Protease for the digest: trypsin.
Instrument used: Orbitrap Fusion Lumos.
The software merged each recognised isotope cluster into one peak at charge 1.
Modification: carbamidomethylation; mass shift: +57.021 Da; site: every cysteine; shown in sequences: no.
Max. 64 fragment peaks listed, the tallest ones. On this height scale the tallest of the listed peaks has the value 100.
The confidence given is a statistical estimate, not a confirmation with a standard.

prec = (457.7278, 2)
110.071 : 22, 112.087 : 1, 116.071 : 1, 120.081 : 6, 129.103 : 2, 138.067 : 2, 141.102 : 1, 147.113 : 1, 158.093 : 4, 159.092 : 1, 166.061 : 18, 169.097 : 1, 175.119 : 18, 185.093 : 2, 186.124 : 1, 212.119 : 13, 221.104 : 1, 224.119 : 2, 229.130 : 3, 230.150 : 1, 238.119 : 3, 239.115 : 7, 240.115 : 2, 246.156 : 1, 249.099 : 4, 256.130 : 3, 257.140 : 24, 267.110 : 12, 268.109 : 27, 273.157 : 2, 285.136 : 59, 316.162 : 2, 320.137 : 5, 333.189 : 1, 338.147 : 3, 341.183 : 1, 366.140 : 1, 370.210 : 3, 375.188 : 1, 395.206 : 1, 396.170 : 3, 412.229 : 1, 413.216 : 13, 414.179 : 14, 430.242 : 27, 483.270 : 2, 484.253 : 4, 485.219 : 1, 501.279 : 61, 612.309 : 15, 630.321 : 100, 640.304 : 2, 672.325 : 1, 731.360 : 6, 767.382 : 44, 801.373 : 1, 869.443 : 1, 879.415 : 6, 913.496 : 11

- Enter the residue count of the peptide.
  8 residues.

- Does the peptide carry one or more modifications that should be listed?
  No modifications to list.

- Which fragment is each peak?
  110.07 (H immonium), 112.09 (R-17 immonium), 120.08 (F immonium), 141.10 (internal AP-28), 158.09 (y1-17), 169.10 (internal AP), 175.12 (y1), 185.09 (internal PS), 229.13 (y2-17), 238.12 (internal APS-18), 239.12 (internal HE-28), 246.16 (y2), 249.10 (internal HE-18), 256.13 (internal APS), 257.14 (a2), 267.11 (internal HE), 285.14 (b2), 316.16 (y3-17), 320.14 (internal HEA-18), 333.19 (y3), 338.15 (internal HEA), 375.19 (y7-18^2+), 396.17 (b3-18), 412.23 (y4-18), 413.22 (y4-17), 414.18 (b3), 430.24 (y4), 483.27 (y5-18), 484.25 (y5-17), 485.22 (b4), 501.28 (y5), 612.31 (y6-18), 630.32 (y6), 767.38 (y7)

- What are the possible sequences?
  FHEAPSAR - 0.99